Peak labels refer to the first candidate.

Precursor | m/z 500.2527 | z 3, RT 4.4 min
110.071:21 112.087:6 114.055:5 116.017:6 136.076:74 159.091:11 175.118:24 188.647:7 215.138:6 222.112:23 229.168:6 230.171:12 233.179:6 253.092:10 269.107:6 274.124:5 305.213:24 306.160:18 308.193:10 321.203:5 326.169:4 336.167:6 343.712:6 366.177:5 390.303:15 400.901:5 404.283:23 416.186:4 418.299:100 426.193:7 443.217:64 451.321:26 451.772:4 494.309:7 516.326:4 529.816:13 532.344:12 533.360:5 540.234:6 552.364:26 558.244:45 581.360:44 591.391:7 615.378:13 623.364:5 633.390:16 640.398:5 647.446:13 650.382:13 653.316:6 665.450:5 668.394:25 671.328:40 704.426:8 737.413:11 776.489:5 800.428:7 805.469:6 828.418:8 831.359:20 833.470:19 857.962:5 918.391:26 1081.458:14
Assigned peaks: 418.30 (b(1)+); 136.08 (immonium Y); 443.22 (y(3)+); 558.24 (y(4)+); 581.36 (b(2)+); 671.33 (y(5)+); 918.39 (y(7)+); 668.39 (b(3)+); 305.21 (cleaved tag); 175.12 (y(1)+); 222.11 (y(3)++); 110.07 (immonium H); 831.36 (y(6)+); 306.16 (y(2)+); 390.30 (a(1)+); 1081.46 (y(8)+); 650.38 (b(3)-H2O+); 253.09 (internal-DH); 828.42 (b(4)+); 800.43 (a(4)+); 426.19 (y(3)-NH3+); 653.32 (y(5)-H2O+); 269.11 (internal-HM); 336.17 (y(5)++); 540.23 (y(4)-H2O+); 112.09 (immonium R-NH3); 366.18 (internal-LDH); 640.40 (a(3)+); 274.12 (internal-C(cam)L); 416.19 (y(6)++)
Assignment: (tmtpro)-LYSC(cam)LDHMR
Conf.: 0.99
Alternative assignments: none in contention
Theoretical neutral mass: 1497.7393 Da; Intensity explained: 67%; Source protein: HBS1-like protein (HBS1L, Q9Y450); Species: Homo sapiens

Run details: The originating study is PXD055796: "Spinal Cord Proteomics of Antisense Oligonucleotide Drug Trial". The sample comes from Homo sapiens. Recorded for this sample: run type: fraction series; material: spinal cord tissue; extract: high-pH reversed-phase peptide fraction; fraction: 87. The sample was digested using trypsin. Tandem mass spectra were obtained on Orbitrap Astral by means of HCD fragmentation.